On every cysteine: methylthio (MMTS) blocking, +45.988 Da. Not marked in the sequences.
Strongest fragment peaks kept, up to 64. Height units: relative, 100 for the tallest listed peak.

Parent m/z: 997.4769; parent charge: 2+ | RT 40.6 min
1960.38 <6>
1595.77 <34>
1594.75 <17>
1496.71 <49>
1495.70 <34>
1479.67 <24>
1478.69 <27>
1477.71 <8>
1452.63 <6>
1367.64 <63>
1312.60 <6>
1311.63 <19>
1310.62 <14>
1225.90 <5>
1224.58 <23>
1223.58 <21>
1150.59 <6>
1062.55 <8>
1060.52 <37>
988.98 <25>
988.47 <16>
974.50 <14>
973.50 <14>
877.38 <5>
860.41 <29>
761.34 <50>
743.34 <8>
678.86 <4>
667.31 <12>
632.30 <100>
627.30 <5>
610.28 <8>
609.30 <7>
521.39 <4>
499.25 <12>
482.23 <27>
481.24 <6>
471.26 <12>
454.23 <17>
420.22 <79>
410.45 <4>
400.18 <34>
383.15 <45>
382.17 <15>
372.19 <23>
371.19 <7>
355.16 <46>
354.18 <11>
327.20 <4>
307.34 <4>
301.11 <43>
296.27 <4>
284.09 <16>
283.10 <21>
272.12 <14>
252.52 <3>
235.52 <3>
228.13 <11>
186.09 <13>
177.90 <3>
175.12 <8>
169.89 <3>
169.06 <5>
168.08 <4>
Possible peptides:
  QGDVVQGSYSLVEPDGSTR (confidence 0.99)
Monoisotopic mass: 1992.9389 Da
Error: +0.2 ppm
Matched intensity: 82%
Bond coverage: 14 of 18
Source protein: Cuticle protein 7-like (LOC103519424, A0A1S3DIR9)
Organism: Diaphorina citri
Order not shown by the fragments: Q1-G2, P14-D15, G16-T18
Ions assigned:
168.08 → b2-H2O
169.06 → b2-NH3
175.12 → y1
186.09 → b2
228.13 → internal VQ
272.12 → internal GDV
283.10 → b3-H2O
284.09 → b3-NH3
301.11 → b3
327.20 → internal VVQ
371.19 → internal GDVV
372.19 → a4
382.17 → b4-H2O
383.15 → b4-NH3
400.18 → b4
420.22 → y4
471.26 → a5
481.24 → b5-H2O
482.23 → b5-NH3
499.25 → b5
609.30 → b6-H2O
610.28 → b6-NH3
627.30 → b6
632.30 → y6
667.31 → b7-NH3
743.34 → y7-H2O
761.34 → y7
860.41 → y8
973.50 → y9
974.50 → y9 13C
988.47 → prec-H2O++
988.98 → prec-H2O++ 13C
1060.52 → y10
1223.58 → y11
1224.58 → y11 13C
1310.62 → y12
1311.63 → y12 13C
1367.64 → y13
1478.69 → y14-NH3
1495.70 → y14
1496.71 → y14 13C
1594.75 → y15

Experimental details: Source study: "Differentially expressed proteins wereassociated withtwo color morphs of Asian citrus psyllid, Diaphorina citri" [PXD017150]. Sample organism: Diaphorina citri. Cleaved with trypsin. Spectra from Q Exactive.